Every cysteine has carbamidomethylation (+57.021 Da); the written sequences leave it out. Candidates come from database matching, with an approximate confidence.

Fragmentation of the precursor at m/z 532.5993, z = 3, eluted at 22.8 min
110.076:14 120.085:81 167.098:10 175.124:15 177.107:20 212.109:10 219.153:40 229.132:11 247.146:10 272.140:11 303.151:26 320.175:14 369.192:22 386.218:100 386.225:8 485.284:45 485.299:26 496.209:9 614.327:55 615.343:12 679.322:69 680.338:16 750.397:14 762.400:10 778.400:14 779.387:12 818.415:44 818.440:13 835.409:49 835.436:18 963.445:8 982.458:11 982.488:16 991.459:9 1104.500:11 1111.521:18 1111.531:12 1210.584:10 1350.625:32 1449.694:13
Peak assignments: 386.218: y3, 485.284: y4, 614.327: y5, 818.415: y7, 320.175: b2, 679.322: b5, 778.400: b6, 835.409: b7, 982.488: b8, 1111.521: b9, 1210.584: b10, 272.140: y2-NH3, 369.192: y3-NH3, 303.151: b2-NH3, 750.397: a6, 247.146: int(FV)
Interpretation: YRPDFVGFEVPNR
How sure: 0.90
Formula: C74H106N20O20 | Monoisotopic mass: 1594.7892 Da | Intensity explained: 55% | Cleavages seen: 7 of 12 | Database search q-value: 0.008

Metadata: This sample is of Schistosoma haematobium origin. Enzyme used for proteolysis: trypsin. The mass spectrometer used for acquisition was TripleTOF 5600.